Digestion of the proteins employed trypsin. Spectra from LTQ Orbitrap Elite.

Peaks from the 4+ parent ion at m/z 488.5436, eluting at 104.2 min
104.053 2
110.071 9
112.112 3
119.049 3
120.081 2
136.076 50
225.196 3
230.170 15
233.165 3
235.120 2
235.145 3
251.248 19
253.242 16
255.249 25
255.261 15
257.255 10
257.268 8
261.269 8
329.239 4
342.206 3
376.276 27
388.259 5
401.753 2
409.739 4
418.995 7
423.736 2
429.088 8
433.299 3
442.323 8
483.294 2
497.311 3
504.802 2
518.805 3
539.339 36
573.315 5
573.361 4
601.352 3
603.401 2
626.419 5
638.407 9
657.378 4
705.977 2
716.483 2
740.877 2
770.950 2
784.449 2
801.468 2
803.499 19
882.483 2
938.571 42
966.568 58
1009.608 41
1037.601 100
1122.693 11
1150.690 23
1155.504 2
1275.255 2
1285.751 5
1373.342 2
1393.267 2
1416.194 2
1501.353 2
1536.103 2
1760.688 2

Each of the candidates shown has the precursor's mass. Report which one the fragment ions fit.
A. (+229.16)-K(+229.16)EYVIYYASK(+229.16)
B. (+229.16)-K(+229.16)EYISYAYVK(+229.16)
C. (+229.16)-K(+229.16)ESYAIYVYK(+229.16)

C

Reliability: 99%
Marked peaks: 136.076 immonium Y, 230.170 whole tag, 376.276 y1, 539.339 y2, 638.407 y3, 657.378 b7^2, 784.449 y4-17, 801.468 y4, 803.499 b3, 938.571 a4, 966.568 b4, 1009.608 a5, 1037.601 b5, 1122.693 a6, 1150.690 b6